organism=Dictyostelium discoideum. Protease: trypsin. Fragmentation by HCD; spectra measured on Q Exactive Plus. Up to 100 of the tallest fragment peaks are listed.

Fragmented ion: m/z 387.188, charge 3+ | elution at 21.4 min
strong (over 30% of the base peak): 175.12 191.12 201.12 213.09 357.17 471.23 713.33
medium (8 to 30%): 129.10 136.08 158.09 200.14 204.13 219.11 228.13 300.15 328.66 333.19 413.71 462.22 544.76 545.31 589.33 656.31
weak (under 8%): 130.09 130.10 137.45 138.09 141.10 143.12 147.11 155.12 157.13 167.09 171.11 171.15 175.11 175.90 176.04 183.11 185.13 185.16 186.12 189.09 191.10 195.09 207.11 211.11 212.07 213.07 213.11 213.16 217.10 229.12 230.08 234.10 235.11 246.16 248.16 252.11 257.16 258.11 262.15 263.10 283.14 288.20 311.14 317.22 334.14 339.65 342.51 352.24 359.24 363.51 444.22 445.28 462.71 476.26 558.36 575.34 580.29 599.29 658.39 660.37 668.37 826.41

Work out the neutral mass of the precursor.
From (m/z − 1.00728) × 3 we get 1158.542 Da.

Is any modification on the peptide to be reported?
No reportable modification.

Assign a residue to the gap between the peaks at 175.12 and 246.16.
A residue mass of 71.04, that of alanine (A), matches the observed gap of 71.04.

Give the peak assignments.
| m/z | ion |
|---|---|
| 175.12 | y1 |
| 246.16 | y2 |
| 333.19 | y3 |
| 462.22 | y4 |
| 599.29 | y5 |
| 300.15 | y5^2+ |
| 656.31 | y6 |
| 328.66 | y6^2+ |
| 713.33 | y7 |
| 357.17 | y7^2+ |
| 826.41 | y8 |
| 413.71 | y8^2+ |
| 471.23 | y9^2+ |
| 544.76 | y10^2+ |
| 363.51 | y10^3+ |
| 219.11 | b2 |
| 334.14 | b3 |
| 158.09 | y1-17 |
| 444.22 | y4-18 |
| 462.71 | y9-17^2+ |
| 191.12 | a2 |
| 143.12 | int. LG-28 |
| 167.09 | int. GH-28 |
| 171.11 | int. LG |
| 195.09 | int. GH |
| 201.12 | int. DL-28 |
| 228.13 | int. LGG |
| 229.12 | int. DL |
| 235.11 | int. FD-28 |
| 252.11 | int. GGH |
| 263.10 | int. FD |

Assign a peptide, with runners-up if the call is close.
AFDLGGHESAR
Conf.: secure
Could also be: n/a